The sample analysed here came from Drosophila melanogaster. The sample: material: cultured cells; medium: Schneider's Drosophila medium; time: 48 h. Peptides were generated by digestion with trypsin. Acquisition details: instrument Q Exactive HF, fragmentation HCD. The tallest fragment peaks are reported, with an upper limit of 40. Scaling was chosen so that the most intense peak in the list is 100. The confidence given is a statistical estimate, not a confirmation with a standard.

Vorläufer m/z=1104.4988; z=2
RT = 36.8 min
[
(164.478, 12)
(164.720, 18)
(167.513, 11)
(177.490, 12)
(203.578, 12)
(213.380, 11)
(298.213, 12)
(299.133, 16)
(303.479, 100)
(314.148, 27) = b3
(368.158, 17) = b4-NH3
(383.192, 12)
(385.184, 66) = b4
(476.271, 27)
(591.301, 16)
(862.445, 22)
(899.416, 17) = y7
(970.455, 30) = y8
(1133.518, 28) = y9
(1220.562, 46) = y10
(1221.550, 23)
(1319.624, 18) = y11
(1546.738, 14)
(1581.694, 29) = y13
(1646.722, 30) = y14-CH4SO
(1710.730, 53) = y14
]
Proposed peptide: NAQAIEDM[Oxidation]VSYAQETQHEK
Match probability: 99%
Modified residues: oxidation on M8 | Calculated monoisotopic mass: 2206.9801 Da | Mass error: +1.3 ppm | Intensity explained: 53% | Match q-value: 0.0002 | Source protein: 26S proteasome non-ATPase regulatory subunit 1 (Rpn2, Q9V3P6) | Position in protein: 540-558 | Organism: Drosophila melanogaster | Measured neutral mass: 2206.983 Da